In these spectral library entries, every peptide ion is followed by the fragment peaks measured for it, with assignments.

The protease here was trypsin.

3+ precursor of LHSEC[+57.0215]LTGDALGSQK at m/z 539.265
116.016 14
120.081 4
126.054 4
127.050 19 int(GS-H2O)
129.065 4
129.102 45 y1-H2O
130.086 25 y1-NH3
133.043 23 imm. C(cam)
136.076 5
145.061 4 int(GS)
147.113 42 y1
157.133 10
159.076 19 int(TG)
159.091 10
166.061 16
167.055 14
169.052 4
171.076 6
173.055 4 int(GD)
175.119 4
199.071 10
215.140 4 int(LT)
216.098 5 int(SQ)
218.150 11
223.155 12 a2
225.099 5 int(HS)
228.134 4
229.155 18
233.128 40
234.122 19
240.134 15
244.093 13 int(GDA)
245.076 4
251.150 59 b2
257.160 19 y2-H2O
258.144 35 y2-NH3
261.123 14
267.116 9
274.103 16 int(TGD)
275.172 28 y2
278.114 12
296.124 18
299.061 31
301.059 37
302.056 9
311.172 3
320.172 5 b3-H2O
338.182 9 b3
345.140 4 int(TGDA)
345.977 4
362.204 26 y3
374.239 17
377.112 12 int(SEC[+57.0215])
384.186 5
390.164 17
401.214 16 y4-H2O
404.225 3
417.037 15
419.224 100 y4
431.196 4
433.205 4
449.216 10 b4-H2O
467.226 20 b4
484.251 17
489.268 28
505.196 20
506.193 11
514.174 6 int(HSEC[+57.0215])
532.308 61 y5
536.247 23
546.289 4
591.246 6
599.263 15 a5
600.293 4
601.283 3
603.346 50 y6
605.265 4
609.243 9 b5-H2O
618.308 40
627.254 69 b5
643.339 21
648.296 12
649.323 5
710.288 4
712.344 6 a6
718.371 26 y7
732.313 4
740.338 32 b6
757.377 6 y8-H2O
775.393 79 y8
781.370 45
876.442 28 y9
878.439 6
879.425 6
942.491 4
1013.433 11 b9
1014.460 4
1038.239 3
1084.482 11
1085.468 3
Conf.: 0.99

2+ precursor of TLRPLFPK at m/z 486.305
69.070 1
70.029 1
70.065 74 imm. P
72.081 16
74.060 2 a1
84.044 5
84.081 39 imm. K-NH3
86.096 100 imm. L/I
87.055 13
101.071 2
101.107 6 imm. K
102.055 1
104.053 1
110.071 4
114.103 2
115.086 2
120.081 30 imm. F
125.107 1
129.093 2
129.102 28 y1-H2O
130.086 10 y1-NH3
131.118 6
133.061 2
134.822 1
136.076 6
143.118 1
146.037 1
147.113 23 y1
155.118 2
166.545 1
169.097 1
173.128 10
185.140 6
185.164 2
187.143 2 a2
193.415 1
200.139 2
201.123 5
202.082 2
204.134 2
215.138 2 b2
223.109 1
225.123 2
226.155 17 y2-H2O
227.139 2 y2-NH3
228.135 2
229.100 2
242.150 2
244.165 50 y2
244.213 29
275.171 2
297.152 1
297.224 1
298.009 1
315.166 4
327.203 4
371.241 9 b3
375.205 19
391.234 2 y3
414.231 2
446.240 10
475.285 2
545.311 5
553.383 6 a5
581.377 17 b5
601.375 1 y5
613.360 1
657.425 1
658.390 1
659.403 2
700.452 25 a6
725.474 1
728.321 2
728.444 41 b6
731.442 1
757.467 1 y6
772.428 4
843.498 1
953.611 1
Conf.: 0.98

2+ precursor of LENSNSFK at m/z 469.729
84.084 3
86.099 20 imm. L/I
86.114 2
87.056 2 imm. N
98.099 2
102.051 2
129.104 2
136.072 9
143.115 15
167.089 3
197.128 3
202.082 3 int(NS)
207.112 2
215.135 35 a2
229.111 3
231.059 2
235.141 2
243.113 2
243.132 24 b2
251.094 3
276.166 5
284.132 2
286.138 4
294.180 4 y2
313.108 2
316.121 2 int(NSN)
349.151 2 int(NSF)
350.105 2
356.148 2
357.171 3 b3
381.212 5 y3
385.145 2
386.145 2
394.119 2
401.159 2
403.159 2
417.723 2
427.150 2
451.171 2
453.204 3
455.203 2
460.728 5 p-H2O++
461.220 4 p-NH3++
465.156 2
478.231 2 y4-NH3
495.249 6 y4
497.167 4
532.209 3
557.280 6
558.253 2 b5
565.259 2 y5-NH3
582.266 3
582.290 10 y5
582.305 2
619.785 3
625.269 2
654.291 3
661.296 3
665.294 2
671.299 2
671.330 5
671.416 3
678.305 3 y6-H2O
678.340 2
679.324 7
680.305 3
696.295 6
696.333 100 y6
707.297 3
755.363 2
761.396 3
772.334 3
772.365 3
772.372 8
772.407 2
807.336 2
807.359 3 y7-H2O
807.386 6
808.350 7 y7-NH3
808.380 1
825.369 40 y7
825.398 15
825.448 2
826.385 9
836.348 3
843.398 5
843.415 10
938.464 37
939.506 10
1006.476 5
1077.463 2
1121.504 8
1122.473 2
1219.518 2
1236.510 8
Conf.: 0.99

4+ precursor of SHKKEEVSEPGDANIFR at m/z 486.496
136.076 5
141.102 6
147.113 35
147.122 3
155.081 13 int(PG)
158.092 8 y1-NH3
159.076 4
166.865 2
167.093 4
171.077 4
175.119 60 y1
185.140 3
186.087 5 int(AN)
189.087 4 int(SE-CO)
190.097 7
197.104 6 a2
198.124 4
200.140 12
201.124 3
208.072 7
209.092 4
216.098 3
217.083 4 int(SE)
225.098 60 b2
226.155 5
238.610 3
244.166 33
254.152 4
259.045 3
260.197 14
270.108 76 int(PGD)
272.160 14
295.101 3
305.160 18 y2-NH3
322.187 100 y2
341.145 6 int(PGDA)
343.163 4
371.227 5
435.271 55 y3
445.261 5
455.187 6 int(PGDAN)
491.256 6
527.763 13 b9++
532.290 30 y4-NH3
549.315 76 y4
558.398 4
560.283 8
602.062 4
603.325 23 y5-NH3
604.341 29
620.348 35 y5
702.316 4
703.409 47
718.356 8 y6-NH3
728.335 5
735.375 14 y6
749.414 7
750.434 4
757.356 6
775.376 14 y7-NH3
792.396 5 y7
830.424 8
838.438 16 b7
845.322 6
886.481 4
956.450 5
959.373 8
1054.513 24 b9
1072.446 7
1648.552 6
Conf.: 0.99